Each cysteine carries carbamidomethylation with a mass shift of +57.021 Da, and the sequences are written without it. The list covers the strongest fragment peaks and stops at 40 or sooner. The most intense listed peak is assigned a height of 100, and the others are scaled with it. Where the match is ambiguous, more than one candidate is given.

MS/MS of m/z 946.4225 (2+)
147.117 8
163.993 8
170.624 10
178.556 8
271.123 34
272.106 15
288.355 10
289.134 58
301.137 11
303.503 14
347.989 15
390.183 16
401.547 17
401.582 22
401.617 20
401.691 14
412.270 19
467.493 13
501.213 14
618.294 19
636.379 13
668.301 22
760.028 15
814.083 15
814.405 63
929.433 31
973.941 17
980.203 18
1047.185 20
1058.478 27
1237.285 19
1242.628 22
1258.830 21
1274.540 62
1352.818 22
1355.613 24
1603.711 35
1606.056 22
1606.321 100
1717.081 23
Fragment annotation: y3 412.27; y7 814.41; y8 929.43; y9 1058.48; y11 1274.54; y14 1603.71; b2 289.13; b3 390.18; b5 618.29; y12-H2O 1355.61; b2-H2O 271.12; b2-NH3 272.11; b4-H2O 501.21
Leading candidate: CKTEVTDEDGSEEHKK (fairly confident, 90%)
Modifications: only the fixed ones
Formula: C75H122N22O33S
Calculated mass: 1890.8265 Da
Mass error: +2.1 ppm
Bond coverage: 7 of 15
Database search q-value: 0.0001
Observed mass: 1890.830 Da
Stretches of unproven order: C1-K2, E4-V5, T6-D7, G10-E13, H14-K16

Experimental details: Source species: Schistosoma mansoni. Recorded for this sample: material: esophageal fragment; time: adult, 45 days after mouse infection. Proteins were cut into peptides with trypsin.